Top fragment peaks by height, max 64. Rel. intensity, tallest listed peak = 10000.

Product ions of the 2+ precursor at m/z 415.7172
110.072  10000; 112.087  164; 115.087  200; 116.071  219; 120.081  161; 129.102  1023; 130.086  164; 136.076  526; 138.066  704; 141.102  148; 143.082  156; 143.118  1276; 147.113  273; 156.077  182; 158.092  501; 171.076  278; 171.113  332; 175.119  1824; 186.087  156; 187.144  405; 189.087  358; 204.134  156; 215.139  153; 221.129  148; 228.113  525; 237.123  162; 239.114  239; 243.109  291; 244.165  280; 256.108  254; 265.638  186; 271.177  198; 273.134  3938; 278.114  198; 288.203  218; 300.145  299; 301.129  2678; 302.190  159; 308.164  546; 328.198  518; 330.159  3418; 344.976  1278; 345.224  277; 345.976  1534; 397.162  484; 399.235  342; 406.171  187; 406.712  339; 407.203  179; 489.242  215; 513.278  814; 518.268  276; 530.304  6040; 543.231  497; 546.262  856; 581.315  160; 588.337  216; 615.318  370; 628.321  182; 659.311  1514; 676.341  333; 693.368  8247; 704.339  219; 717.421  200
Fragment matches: 175.119 is y1 +R | 288.203 is y2 +I | 345.224 is y3 +G | 530.304 is y5 +NA | 693.368 is y6 +Y | 301.129 is b2 +HY | 543.231 is b5 +NAG | 158.092 is y1-17 | 271.177 is y2-17 | 328.198 is y3-17 | 399.235 is y4-17 | 513.278 is y5-17 | 676.341 is y6-17 | 397.162 is b3-18 | 273.134 is a2 | 406.712 is precursor-18^2+ | 407.203 is precursor-17^2+ | 143.118 is internal GI-28 | 171.113 is internal GI | 186.087 is internal NA | 243.109 is internal NAG | 278.114 is internal YN | 406.171 is internal YNAG | 110.072 is imm. H | 112.087 is imm. R-17 | 136.076 is imm. Y
Putative IDs: {"HYNAGIR": 0.99}
Modifications: none; Chemical formula: C36H55N13O10; Monoisotopic mass: 829.4195 Da; Precursor error: +0.4 ppm; Explained intensity: 69%; Bond coverage: 5 of 6; Protein: Pre-rRNA-processing protein (A0A0F7SRI0); Measured neutral mass: 829.420 Da; Residues whose order the peaks leave open: N3-A4

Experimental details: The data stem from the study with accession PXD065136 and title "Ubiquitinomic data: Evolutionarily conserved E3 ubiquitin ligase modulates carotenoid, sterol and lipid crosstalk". The sample is from Phaffia rhodozyma. Digestion: trypsin. Precursors were fragmented using HCD; instrument: Q Exactive HF-X.